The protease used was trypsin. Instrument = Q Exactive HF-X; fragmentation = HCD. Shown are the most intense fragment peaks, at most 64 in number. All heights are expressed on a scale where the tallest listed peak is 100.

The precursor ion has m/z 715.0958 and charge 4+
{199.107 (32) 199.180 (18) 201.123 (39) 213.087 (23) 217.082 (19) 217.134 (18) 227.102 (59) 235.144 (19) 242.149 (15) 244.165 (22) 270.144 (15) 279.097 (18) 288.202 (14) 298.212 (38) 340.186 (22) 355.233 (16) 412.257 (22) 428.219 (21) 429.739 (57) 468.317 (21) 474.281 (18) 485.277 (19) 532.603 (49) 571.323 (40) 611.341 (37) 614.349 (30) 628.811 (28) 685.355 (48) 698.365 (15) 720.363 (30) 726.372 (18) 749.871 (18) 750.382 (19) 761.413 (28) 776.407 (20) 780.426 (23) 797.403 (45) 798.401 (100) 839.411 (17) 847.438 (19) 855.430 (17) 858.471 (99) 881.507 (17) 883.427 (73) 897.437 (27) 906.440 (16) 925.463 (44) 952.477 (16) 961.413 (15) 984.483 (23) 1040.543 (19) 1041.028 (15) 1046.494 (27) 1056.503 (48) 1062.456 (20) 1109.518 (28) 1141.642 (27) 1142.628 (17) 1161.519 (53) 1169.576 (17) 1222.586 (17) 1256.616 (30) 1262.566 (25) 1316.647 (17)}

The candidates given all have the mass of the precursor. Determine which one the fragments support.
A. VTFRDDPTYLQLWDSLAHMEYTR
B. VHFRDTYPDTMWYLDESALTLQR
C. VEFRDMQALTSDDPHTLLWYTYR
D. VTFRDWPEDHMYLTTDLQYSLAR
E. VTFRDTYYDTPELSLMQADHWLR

Answer: E, VTFRDTYYDTPELSLMQADHWLR.

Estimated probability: 99%
Annotation: 199.107 = int. TP, 201.123 = b2, 217.082 = int. DT, 227.102 = int. PE, 279.097 = int. YD, 288.202 = y2, 340.186 = int. PEL, 474.281 = y3, 532.603 = y13+++, 611.341 = y4, 628.811 = y10++, 685.355 = y11++, 720.363 = b6, 726.372 = y5, 749.871 = y12++, 797.403 = y6, 798.401 = y13++, 855.430 = a7, 883.427 = b7, 897.437 = y15-H2O++, 906.440 = y15++, 925.463 = y7, 1046.494 = b8, 1056.503 = y8, 1161.519 = b9, 1169.576 = y9, 1256.616 = y10, 1262.566 = b10